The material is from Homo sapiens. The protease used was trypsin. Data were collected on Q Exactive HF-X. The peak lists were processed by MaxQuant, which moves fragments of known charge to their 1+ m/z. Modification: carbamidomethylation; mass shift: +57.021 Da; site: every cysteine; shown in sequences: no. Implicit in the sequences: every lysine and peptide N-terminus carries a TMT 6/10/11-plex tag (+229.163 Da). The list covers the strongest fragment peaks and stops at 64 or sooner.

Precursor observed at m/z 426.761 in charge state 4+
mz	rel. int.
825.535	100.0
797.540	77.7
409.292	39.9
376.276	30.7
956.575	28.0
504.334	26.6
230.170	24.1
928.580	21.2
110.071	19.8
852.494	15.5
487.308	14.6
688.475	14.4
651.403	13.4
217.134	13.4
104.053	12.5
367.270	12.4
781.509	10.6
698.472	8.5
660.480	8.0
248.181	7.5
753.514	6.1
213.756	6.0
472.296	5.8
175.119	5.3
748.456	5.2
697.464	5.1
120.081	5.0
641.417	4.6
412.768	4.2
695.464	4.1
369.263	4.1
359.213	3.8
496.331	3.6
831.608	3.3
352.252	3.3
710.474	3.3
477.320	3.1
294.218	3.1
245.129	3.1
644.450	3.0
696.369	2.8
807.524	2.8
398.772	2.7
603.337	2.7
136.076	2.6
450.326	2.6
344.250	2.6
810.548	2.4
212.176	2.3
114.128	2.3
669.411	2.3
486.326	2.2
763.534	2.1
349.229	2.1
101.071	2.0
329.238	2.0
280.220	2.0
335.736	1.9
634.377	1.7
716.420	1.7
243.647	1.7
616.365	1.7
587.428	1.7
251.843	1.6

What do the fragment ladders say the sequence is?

Precursor m/z 426.761, charge 4+, neutral mass 1703.015 Da.

Beginning at water plus a proton (19.018), read the y ions from the C-terminus:
y1 376.276: +357.258 = K(+229.16)
y2 504.334: +128.058 = Q
y3 651.403: +147.069 = F
y4 748.456: +97.053 = P
Spacing between the final y ion and MH+: 955.57 = an unread stretch

b ions in order from the N-terminus, measured from a proton (1.007):
b1 587.428: +586.421 = K(+229.16) with the terminal +229.16
b2 688.475: +101.047 = T
b3 825.535: +137.060 = H
b4 956.575: +131.040 = M

The matched peptide reads KTHMPFQK and has a calculated mass of 1703.016 Da.

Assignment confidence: secure
Peaks accounted for:
376.276: y1
504.334: y2
651.403: y3
748.456: y4
587.428: b1
294.218: b1++
688.475: b2
825.535: b3
956.575: b4
486.326: y2-H2O
487.308: y2-NH3
634.377: y3-NH3
335.736: b2-H2O++
807.524: b3-H2O
660.480: a2
797.540: a3
928.580: a4
217.134: int. PF-CO
245.129: int. PF
101.071: imm(Q)
104.053: imm(M)
110.071: imm(H)
120.081: imm(F)
230.170: whole tag